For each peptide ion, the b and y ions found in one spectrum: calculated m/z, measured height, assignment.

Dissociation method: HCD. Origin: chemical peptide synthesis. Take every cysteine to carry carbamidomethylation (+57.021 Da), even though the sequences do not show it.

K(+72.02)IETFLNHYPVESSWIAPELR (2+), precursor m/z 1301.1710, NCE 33
175.119 11 y1
288.203 15 y2
314.207 17 b2
443.250 11 b3
514.298 17 y4
544.298 8 b4
585.336 17 y5
691.366 4 b5
692.367 2 y12^2+
698.420 4 y6
804.450 4 b6
884.499 4 y7
918.493 3 b7
971.531 4 y8
1029.526 2 y17^2+
1055.552 15 b8
1058.563 15 y9
1080.050 3 y18^2+
1187.605 6 y10
1218.615 14 b9
1286.674 4 y11
1383.727 100 y12
1546.790 32 y13
1683.849 14 y14
1797.892 7 y15
1910.976 3 y16

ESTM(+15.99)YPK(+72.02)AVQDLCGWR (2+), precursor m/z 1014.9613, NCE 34
175.119 100 y1
318.130 20 b3
418.220 25 y3
465.165 17 b4

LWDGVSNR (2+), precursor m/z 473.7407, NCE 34
175.119 14 y1
289.162 2 y2
300.171 8 b2
376.194 12 y3
415.198 1 b3
472.219 1 b4
475.262 4 y4
532.284 67 y5
647.311 100 y6
833.390 25 y7

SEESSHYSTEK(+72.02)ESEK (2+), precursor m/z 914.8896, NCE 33
147.113 47 y1
217.082 68 b2
276.155 15 y2
346.124 22 b3
363.187 63 y3
433.157 12 b4
492.230 27 y4
655.299 45 y10^2+
657.247 46 b6
692.346 39 y5
698.815 10 y11^2+
742.331 18 y12^2+
806.852 14 y13^2+
820.311 40 b7
821.389 19 y6
907.343 21 b8
922.436 34 y7
1009.468 100 y8
1137.433 25 b10
1172.532 85 y9
1309.591 34 y10
1337.549 27 b11
1396.623 14 y11
1466.592 26 b12

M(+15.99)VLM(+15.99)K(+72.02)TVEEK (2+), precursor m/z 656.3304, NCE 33
147.113 100 y1
247.111 62 b2
276.155 36 y2
360.195 53 b3
405.198 25 y3
476.736 10 y7^2+
504.266 24 y4
533.278 25 y8^2+
605.314 45 y5
805.430 68 y6
952.466 61 y7
1065.550 78 y8

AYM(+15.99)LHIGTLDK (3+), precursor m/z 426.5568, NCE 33
147.113 100 y1
235.108 3 b2
262.140 12 y2
392.222 9 y7^2+
476.271 3 y4
533.293 17 y5
646.377 12 y6
783.436 8 y7
896.520 4 y8

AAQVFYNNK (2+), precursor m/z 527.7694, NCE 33
136.074 54 Y immonium
147.113 22 y1
261.156 53 y2
343.169 7 y5^2+
370.208 27 b4
375.199 83 y3
517.277 6 b5
538.262 100 y4
685.330 93 y5

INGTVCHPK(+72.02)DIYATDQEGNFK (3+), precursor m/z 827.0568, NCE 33
147.113 81 y1
228.134 71 b2
285.156 73 b3
294.181 80 y2
408.224 100 y3

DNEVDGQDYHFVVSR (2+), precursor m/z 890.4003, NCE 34
175.119 44 y1
230.077 100 b2
262.151 35 y2
359.120 86 b3
361.219 43 y3
454.243 6 y7^2+
458.188 9 b4
460.288 28 y4
604.296 14 y10^2+
607.356 40 y5
661.810 11 y11^2+
711.344 8 y12^2+
744.415 43 y6
907.478 55 y7
1022.505 30 y8
1150.564 15 y9
1207.585 58 y10
1322.612 87 y11
1421.681 17 y12

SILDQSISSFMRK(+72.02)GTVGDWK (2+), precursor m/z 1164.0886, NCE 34
147.113 28 y1
201.123 26 b2
314.207 28 b3
429.234 100 b4
557.293 62 b5
644.325 13 b6
757.409 29 b7
762.378 13 y7
931.473 17 b9